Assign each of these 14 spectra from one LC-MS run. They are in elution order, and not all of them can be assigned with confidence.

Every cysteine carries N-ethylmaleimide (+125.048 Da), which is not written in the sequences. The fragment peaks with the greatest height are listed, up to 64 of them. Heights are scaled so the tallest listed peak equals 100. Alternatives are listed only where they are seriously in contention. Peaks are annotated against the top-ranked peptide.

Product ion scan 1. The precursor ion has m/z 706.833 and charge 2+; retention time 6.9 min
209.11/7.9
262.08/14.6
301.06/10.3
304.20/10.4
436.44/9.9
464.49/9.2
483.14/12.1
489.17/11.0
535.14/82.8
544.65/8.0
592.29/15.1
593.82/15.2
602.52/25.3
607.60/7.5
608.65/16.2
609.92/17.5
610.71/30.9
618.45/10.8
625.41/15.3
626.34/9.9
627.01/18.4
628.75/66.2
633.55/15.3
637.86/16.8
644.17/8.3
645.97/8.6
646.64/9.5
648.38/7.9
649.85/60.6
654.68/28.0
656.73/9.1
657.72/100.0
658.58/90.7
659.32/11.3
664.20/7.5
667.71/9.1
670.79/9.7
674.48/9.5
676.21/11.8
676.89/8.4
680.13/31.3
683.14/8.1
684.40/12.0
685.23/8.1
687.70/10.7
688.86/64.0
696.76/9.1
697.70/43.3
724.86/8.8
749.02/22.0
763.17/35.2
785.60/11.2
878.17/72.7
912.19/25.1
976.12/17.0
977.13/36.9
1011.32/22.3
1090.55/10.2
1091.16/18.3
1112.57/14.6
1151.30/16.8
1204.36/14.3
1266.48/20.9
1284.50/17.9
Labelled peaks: 262.08 = y2 | 535.14 = y5 | 649.85 = y6 | 749.02 = y7 | 912.19 = y8 | 1011.32 = y9 | 1284.50 = y12 | 301.06 = b3 | 664.20 = b6 | 763.17 = b7 | 878.17 = b8 | 1151.30 = b11 | 1266.48 = b12 | 483.14 = b5-H2O or b9^2 | 697.70 = precursor-H2O^2
Sequence: KGDTVYVN[+0.9840]SGEDK
Probability: 0.99
Intensity explained: 33%
Observed mass: 1411.651 Da

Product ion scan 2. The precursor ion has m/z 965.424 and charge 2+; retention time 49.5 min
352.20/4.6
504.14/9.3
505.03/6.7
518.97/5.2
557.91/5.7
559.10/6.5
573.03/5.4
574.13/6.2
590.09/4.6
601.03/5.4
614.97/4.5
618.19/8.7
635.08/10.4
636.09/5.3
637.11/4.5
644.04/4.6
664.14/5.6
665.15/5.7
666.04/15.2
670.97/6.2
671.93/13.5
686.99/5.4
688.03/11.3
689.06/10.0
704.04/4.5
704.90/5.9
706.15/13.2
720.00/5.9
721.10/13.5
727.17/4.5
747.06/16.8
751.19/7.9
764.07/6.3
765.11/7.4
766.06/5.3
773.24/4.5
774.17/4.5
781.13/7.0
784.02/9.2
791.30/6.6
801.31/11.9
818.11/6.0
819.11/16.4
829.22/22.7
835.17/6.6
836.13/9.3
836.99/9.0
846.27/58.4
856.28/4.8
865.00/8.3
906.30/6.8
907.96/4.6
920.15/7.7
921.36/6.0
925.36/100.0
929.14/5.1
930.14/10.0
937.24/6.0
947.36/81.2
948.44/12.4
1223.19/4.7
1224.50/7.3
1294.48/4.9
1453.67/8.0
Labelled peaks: 504.14 = y4 | 635.08 = y5 | 764.07 = y6 | 835.17 = y7 | 906.30 = y8 | 706.15 = b6 | 618.19 = y5-NH3 | 688.03 = b6-H2O | 636.09 = y5 iso1
Sequence: EAFETQDNSAAEMDLTR isolated at M+2
Probability: 0.75
Observed mass: 1928.833 Da (M+2 peak)

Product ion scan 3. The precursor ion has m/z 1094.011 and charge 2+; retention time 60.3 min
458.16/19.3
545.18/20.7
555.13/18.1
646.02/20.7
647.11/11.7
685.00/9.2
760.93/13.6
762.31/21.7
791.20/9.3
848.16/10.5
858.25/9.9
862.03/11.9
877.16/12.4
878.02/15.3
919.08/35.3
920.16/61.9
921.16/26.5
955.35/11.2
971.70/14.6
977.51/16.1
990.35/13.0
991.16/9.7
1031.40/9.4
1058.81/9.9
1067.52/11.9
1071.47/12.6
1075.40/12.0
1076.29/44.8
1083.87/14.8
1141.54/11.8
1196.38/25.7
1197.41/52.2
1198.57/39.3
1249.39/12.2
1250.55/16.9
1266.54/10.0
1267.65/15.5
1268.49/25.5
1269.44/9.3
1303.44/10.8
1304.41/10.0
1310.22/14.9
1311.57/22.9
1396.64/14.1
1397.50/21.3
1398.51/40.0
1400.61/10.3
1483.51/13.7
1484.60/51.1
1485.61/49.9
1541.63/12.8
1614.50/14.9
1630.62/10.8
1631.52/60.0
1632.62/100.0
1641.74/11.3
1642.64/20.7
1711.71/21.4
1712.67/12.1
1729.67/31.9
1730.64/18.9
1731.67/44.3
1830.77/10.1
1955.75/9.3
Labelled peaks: 458.16 = y4 | 545.18 = y5 | 1197.41 = y11 | 1397.50 = y13 | 1484.60 = y14 | 1631.52 = y15 | 1730.64 = y16 | 555.13 = b6 | 1641.74 = b16 | 858.25 = b9-H2O | 1249.39 = b12-H2O | 1711.71 = b17-NH3 | 1198.57 = y11 iso1 | 1485.61 = y14 iso1
Sequence: GGNQVVFSSIN[+0.9840]YGTDTSPEGR isolated at M+1
Probability: 0.90
Intensity explained: 30%
Observed mass: 2186.007 Da (M+1 peak)

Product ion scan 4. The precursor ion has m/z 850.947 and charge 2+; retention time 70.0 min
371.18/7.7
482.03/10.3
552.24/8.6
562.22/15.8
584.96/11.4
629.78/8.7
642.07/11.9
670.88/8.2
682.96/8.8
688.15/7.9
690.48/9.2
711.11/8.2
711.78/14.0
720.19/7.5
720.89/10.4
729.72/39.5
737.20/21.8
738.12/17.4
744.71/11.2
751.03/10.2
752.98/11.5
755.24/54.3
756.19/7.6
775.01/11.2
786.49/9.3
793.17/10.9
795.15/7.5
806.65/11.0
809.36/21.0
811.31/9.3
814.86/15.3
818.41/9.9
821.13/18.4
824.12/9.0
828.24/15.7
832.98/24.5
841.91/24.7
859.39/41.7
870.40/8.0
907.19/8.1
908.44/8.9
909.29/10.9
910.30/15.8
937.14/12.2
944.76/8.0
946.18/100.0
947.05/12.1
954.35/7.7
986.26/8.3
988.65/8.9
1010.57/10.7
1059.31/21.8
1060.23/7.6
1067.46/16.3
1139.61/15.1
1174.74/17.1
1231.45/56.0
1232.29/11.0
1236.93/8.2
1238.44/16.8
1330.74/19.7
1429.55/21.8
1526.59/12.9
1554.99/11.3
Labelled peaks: 562.22 = y6 | 859.39 = y9 | 946.18 = y10 | 1059.31 = y11 | 1174.74 = y12 | 1231.45 = y13 | 1330.74 = y14 | 729.72 = y15^2 | 371.18 = b3 | 642.07 = b6 | 755.24 = b7 | 1139.61 = b11 | 1238.44 = b12 | 737.20 = b7-H2O | 841.91 = precursor-H2O^2 | 756.19 = b7 iso1 | 947.05 = y10 iso1 | 1060.23 = y11 iso1 | 1232.29 = y13 iso1
Sequence: IQ[+0.9840]QVGDISPTVVAGGMK
Probability: 0.90
Other possibilities: IQQ[+0.9840]VGDISPTVVAGGMK, probability 0.10
Intensity explained: 49%
Observed mass: 1699.879 Da

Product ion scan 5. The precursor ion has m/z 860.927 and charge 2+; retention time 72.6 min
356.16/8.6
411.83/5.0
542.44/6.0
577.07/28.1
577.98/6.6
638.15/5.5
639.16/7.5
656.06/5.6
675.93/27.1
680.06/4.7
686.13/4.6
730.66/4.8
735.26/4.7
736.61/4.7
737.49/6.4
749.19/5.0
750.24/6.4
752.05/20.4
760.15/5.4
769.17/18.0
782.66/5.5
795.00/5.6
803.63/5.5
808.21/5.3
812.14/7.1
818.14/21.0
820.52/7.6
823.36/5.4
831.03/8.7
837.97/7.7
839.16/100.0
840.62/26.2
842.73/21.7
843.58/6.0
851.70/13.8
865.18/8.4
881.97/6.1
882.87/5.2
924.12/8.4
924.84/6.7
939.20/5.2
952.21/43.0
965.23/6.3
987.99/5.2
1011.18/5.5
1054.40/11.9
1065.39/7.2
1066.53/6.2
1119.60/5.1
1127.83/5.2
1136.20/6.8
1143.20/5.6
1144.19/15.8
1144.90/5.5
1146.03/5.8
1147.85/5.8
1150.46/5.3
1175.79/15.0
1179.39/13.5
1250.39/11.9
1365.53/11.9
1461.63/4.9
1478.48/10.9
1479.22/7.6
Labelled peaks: 577.07 = y5 | 675.93 = y6 | 839.16 = y7 | 952.21 = y8 | 1065.39 = y9 | 1179.39 = y10 | 1250.39 = y11 | 1365.53 = y12 | 1478.48 = y13 | 356.16 = b3 | 656.06 = b6 | 769.17 = b7 | 1144.19 = b10 | 1461.63 = y13-NH3 | 638.15 = b6-H2O | 639.16 = b6-NH3 | 752.05 = b7-NH3 | 865.18 = b8-NH3 | 851.70 = precursor-H2O^2 | 577.98 = y5 iso1 | 1066.53 = y9 iso1
Sequence: NQLN[+0.9840]ANLIYVDATDR
Probability: 0.90
Intensity explained: 54%
Observed mass: 1719.839 Da

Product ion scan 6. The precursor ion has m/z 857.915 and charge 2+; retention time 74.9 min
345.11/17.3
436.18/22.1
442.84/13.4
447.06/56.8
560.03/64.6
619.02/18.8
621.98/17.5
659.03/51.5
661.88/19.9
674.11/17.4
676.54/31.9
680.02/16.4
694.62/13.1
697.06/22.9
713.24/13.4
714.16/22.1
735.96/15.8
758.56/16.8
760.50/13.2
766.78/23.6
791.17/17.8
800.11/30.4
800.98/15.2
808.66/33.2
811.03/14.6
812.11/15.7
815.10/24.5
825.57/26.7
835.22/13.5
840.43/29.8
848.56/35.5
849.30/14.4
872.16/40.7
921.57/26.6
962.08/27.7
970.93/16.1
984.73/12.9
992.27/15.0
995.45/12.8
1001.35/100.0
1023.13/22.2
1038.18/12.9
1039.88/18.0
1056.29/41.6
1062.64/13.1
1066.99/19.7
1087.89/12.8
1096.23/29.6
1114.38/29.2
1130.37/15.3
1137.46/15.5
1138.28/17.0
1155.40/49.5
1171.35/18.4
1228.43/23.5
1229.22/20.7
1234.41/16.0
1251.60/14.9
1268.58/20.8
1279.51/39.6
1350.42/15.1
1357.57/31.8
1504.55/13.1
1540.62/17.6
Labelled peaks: 447.06 = y4 | 560.03 = y5 | 659.03 = y6 | 872.16 = y8 | 1001.35 = y9 | 1114.38 = y10 | 1228.43 = y11 | 1357.57 = y12 | 800.11 = y15^2 | 714.16 = b7 | 1056.29 = b10 | 1155.40 = b11 | 1268.58 = b12 | 697.06 = b7-NH3 | 1138.28 = b11-NH3 | 848.56 = precursor-H2O^2
Sequence: N[+0.9840]GNAENIENVVLGNEK
Probability: 0.80
Other possibilities: NGN[+0.9840]AENIENVVLGNEK, probability 0.15
Observed mass: 1713.815 Da

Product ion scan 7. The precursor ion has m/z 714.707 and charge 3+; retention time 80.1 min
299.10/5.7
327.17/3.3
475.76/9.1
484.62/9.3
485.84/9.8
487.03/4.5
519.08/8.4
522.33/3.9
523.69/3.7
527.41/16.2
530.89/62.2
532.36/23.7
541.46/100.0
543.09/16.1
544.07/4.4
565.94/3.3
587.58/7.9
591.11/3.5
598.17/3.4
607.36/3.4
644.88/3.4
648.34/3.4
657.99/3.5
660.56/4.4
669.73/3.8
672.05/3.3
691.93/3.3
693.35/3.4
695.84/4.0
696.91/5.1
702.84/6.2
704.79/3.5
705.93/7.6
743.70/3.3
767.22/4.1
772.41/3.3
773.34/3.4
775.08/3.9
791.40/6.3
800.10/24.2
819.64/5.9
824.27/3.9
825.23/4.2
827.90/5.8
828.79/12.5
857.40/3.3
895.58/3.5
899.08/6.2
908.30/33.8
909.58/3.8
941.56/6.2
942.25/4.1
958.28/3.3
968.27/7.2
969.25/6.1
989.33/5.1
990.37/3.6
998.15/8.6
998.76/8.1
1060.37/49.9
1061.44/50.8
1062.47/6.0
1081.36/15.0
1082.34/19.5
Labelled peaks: 543.09 = y5 | 1060.37 = y9 | 530.89 = y9^2 | 767.22 = b8 | 968.27 = b10 | 484.62 = b10^2 | 1081.36 = b11 | 541.46 = b11^2 | 800.10 = b15^2 | 828.79 = b16^2 | 998.15 = b19^2 | 475.76 = b10-H2O^2 | 532.36 = b11-H2O^2 | 544.07 = y5 iso1
Sequence: AHGALFIGSNLPEQYGPELK isolated at M+1
Probability: 0.90
Intensity explained: 51%
Observed mass: 2141.099 Da (M+1 peak)

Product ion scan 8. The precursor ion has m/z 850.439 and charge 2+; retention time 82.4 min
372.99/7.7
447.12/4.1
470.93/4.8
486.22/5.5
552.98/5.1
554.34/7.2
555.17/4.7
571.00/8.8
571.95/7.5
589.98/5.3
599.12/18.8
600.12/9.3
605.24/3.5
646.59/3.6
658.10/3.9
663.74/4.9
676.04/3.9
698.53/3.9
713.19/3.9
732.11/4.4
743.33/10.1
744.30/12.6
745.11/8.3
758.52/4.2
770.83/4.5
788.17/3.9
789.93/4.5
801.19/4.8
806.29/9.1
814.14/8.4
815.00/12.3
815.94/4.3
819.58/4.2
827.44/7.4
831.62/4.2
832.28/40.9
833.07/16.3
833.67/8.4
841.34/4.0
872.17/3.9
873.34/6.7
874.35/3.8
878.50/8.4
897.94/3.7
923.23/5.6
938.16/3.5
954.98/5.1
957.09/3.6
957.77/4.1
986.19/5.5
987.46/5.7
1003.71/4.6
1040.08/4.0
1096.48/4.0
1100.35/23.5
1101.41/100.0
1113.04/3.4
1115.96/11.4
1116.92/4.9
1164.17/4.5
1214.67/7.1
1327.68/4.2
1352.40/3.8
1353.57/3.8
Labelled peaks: nothing assigned
Sequence: no reliable match
Observed mass: 1698.863 Da

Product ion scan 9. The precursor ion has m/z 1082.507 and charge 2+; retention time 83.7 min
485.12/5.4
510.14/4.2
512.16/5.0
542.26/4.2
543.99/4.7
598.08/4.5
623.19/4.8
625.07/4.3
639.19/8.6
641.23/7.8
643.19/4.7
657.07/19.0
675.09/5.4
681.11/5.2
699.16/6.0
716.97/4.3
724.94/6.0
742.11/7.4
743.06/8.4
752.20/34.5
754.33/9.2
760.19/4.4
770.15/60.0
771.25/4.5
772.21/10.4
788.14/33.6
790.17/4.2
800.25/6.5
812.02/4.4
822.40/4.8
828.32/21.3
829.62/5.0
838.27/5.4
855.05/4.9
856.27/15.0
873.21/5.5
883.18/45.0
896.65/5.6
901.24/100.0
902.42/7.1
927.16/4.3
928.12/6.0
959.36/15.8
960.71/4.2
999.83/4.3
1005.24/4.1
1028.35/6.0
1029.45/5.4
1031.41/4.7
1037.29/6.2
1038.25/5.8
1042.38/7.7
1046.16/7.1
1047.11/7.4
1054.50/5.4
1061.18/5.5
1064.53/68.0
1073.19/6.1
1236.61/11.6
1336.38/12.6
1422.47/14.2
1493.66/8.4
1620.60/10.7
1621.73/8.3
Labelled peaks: 828.32 = y7 | 959.36 = y8 | 1236.61 = y10 | 1422.47 = y12 | 1493.66 = y13 | 1047.11 = y18^2 | 742.11 = b7 | 928.12 = b9 | 1336.38 = b12 | 485.12 = y4-H2O | 643.19 = a6
Sequence: AEIEDLAGQ[+0.9840]YNMPVEQVEK
Probability: 0.60
Other possibilities: AEIEDLAGQYN[+0.9840]MPVEQVEK, probability 0.10
Observed mass: 2162.999 Da

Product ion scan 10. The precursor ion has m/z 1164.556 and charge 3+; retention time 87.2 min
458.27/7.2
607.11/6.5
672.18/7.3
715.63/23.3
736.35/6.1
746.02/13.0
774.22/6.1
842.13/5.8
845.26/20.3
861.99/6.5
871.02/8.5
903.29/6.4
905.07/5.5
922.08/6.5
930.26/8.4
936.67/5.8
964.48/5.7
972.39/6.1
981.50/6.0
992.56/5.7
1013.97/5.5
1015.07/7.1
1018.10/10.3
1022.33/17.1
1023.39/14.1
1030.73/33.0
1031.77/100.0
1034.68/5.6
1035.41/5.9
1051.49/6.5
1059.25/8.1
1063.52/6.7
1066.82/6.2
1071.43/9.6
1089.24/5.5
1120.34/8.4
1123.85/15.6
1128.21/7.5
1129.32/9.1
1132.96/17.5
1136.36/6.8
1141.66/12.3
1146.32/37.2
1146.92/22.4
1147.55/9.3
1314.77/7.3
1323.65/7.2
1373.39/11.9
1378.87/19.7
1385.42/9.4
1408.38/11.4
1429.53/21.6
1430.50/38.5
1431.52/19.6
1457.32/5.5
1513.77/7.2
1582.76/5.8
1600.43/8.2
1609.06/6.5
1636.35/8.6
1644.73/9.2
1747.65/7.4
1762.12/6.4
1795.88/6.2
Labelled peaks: 1430.50 = y15 | 1123.85 = y22^2 | 1378.87 = y27^2 | 736.35 = b6 | 1031.77 = b18^2 | 1323.65 = b24^2 | 1373.39 = b25^2 | 1644.73 = b31^2 | 1314.77 = b24-H2O^2 | 1600.43 = b30-H2O^2 | 1431.52 = y15 iso1
Sequence: HLN[+0.9840]IEQPQVGESWEISNVPGDESVVANGTEAGK
Probability: 0.30
Other possibilities: HLNIEQ[+0.9840]PQVGESWEISNVPGDESVVANGTEAGK, probability 0.25; HLNIEQPQVGESWEISN[+0.9840]VPGDESVVANGTEAGK, probability 0.15
Observed mass: 3490.646 Da

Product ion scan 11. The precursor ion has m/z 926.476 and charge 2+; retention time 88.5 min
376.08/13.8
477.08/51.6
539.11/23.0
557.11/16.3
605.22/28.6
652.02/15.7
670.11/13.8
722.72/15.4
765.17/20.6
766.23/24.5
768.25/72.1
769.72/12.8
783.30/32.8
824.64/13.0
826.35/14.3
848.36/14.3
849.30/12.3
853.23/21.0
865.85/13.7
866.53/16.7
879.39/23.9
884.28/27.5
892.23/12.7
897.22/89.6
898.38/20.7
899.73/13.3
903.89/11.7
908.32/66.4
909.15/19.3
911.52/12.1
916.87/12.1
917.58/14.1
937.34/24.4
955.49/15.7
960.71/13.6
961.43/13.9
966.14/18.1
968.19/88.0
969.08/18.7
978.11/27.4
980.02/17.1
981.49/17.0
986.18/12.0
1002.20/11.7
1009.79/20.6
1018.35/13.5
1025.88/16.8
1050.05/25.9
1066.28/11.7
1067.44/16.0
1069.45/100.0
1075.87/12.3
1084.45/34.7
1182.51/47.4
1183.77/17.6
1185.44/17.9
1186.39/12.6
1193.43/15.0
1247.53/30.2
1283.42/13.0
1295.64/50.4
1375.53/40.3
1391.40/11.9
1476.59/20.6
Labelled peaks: 376.08 = y3 | 477.08 = y4 | 605.22 = y5 | 768.25 = y6 | 897.22 = y7 | 968.19 = y8 | 1069.45 = y9 | 1182.51 = y10 | 1295.64 = y11 | 826.35 = y14^2 | 557.11 = b5 | 670.11 = b6 | 783.30 = b7 | 884.28 = b8 | 955.49 = b9 | 1084.45 = b10 | 1247.53 = b11 | 1375.53 = b12 | 1476.59 = b13 | 539.11 = b5-H2O | 766.23 = b7-NH3 | 937.34 = b9-H2O | 1067.44 = b10-NH3 | 917.58 = precursor-H2O^2 | 898.38 = y7 iso1 | 969.08 = y8 iso1
Sequence: SIENILLTAEYQTSNR
Probability: 0.99
Intensity explained: 59%
Observed mass: 1850.937 Da

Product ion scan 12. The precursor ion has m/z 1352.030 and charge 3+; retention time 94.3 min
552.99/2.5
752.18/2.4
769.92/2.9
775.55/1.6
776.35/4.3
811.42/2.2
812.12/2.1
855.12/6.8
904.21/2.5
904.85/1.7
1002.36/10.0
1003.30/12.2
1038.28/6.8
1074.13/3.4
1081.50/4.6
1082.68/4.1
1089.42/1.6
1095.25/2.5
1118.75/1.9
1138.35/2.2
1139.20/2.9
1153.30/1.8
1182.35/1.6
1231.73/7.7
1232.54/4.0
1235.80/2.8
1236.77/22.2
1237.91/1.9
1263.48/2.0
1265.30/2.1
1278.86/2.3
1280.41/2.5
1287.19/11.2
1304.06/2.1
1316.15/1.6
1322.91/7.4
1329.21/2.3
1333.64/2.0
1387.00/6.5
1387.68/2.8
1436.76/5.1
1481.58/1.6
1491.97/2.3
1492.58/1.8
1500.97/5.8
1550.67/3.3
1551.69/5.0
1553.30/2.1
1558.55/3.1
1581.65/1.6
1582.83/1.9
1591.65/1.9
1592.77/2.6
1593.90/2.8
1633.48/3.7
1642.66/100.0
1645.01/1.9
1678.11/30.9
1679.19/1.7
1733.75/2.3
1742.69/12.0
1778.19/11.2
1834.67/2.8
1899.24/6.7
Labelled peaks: 1081.50 = y10 | 1550.67 = y15 | 811.42 = y16^2 | 855.12 = y17^2 | 1002.36 = y20^2 | 1038.28 = y21^2 | 1138.35 = y23^2 | 1287.19 = y26^2 | 1387.00 = y28^2 | 1500.97 = y30^2 | 1558.55 = y31^2 | 1593.90 = y32^2 | 1642.66 = y33^2 | 1678.11 = y34^2 | 1742.69 = y35^2 | 1778.19 = y36^2 | 1834.67 = y37^2 | 1899.24 = y38^2 | 1491.97 = y30-H2O^2 | 1633.48 = y33-H2O^2
Sequence: QQELAEAPADQ[+0.9840]VEATPVEAAPVVSAPVTTAPVAGPVREEK isolated at M+1
Probability: 0.90
Intensity explained: 62%
Observed mass: 4053.068 Da (M+1 peak)

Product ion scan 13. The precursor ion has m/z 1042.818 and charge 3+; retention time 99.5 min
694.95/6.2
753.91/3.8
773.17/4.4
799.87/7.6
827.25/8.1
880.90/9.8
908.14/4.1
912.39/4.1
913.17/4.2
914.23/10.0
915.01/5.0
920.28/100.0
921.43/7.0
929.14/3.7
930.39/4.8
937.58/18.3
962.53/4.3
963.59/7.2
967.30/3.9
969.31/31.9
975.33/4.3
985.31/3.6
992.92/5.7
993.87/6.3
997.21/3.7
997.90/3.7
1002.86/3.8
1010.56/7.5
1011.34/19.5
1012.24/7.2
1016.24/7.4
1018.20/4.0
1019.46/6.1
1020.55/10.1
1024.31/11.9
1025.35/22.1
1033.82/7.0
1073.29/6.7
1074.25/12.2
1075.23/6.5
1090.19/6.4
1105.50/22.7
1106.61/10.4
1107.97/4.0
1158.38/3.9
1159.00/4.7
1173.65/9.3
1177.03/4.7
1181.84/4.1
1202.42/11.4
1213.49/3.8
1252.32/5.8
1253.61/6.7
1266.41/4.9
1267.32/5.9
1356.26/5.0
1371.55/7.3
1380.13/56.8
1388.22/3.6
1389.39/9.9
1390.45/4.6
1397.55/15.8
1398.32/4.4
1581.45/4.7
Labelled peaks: 1105.50 = y9 | 880.90 = y15^2 | 1090.19 = y19^2 | 1202.42 = y21^2 | 1380.13 = y24^2 | 920.28 = y24^3 | 969.31 = y25^3 | 937.58 = b17^2 | 1011.34 = b18^2 | 1397.55 = b25^2 | 914.23 = y24-H2O^3 | 1106.61 = y9 iso1
Sequence: GYFPEESHVGYVTNGVHFPTWSATEWK isolated at M+1
Probability: 0.45
Other possibilities: GYFPEESHVGYVTN[+0.9840]GVHFPTWSATEWK, probability 0.45
Observed mass: 3125.432 Da (M+1 peak)

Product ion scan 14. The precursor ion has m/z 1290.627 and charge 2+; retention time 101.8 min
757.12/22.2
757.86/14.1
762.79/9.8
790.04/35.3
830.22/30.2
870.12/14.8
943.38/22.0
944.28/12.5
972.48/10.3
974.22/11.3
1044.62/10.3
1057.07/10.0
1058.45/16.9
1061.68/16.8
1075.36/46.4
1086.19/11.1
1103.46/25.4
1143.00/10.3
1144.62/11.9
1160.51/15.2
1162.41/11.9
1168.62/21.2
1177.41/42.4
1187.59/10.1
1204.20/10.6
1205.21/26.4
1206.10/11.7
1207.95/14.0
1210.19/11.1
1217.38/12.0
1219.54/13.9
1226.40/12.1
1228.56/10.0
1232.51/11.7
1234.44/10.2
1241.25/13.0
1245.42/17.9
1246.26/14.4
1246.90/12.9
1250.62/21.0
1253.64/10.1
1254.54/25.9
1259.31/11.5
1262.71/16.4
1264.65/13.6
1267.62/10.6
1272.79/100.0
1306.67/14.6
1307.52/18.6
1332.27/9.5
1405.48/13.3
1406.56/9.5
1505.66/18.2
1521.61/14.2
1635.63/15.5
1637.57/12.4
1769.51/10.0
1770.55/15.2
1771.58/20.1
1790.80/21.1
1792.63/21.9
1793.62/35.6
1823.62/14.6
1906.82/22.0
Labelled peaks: 830.22 = y7 | 943.38 = y8 | 1058.45 = y9 | 1205.21 = y10 | 1306.67 = y11 | 1405.48 = y12 | 1792.63 = y16 | 1103.46 = y20^2 | 1521.61 = b14 | 944.28 = y8 iso1 | 1206.10 = y10 iso1 | 1406.56 = y12 iso1
Sequence: LFIANDISANDVTFDIAQSHMEK isolated at M+1
Probability: 0.80
Other possibilities: LFIANDISAN[+0.9840]DVTFDIAQSHMEK, probability 0.05
Observed mass: 2579.239 Da (M+1 peak)

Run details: The proteins had been digested by trypsin. Precursors were fragmented using CID; instrument: Orbitrap Fusion Lumos. Fragments were measured at unit resolution, so match them within 0.5 m/z.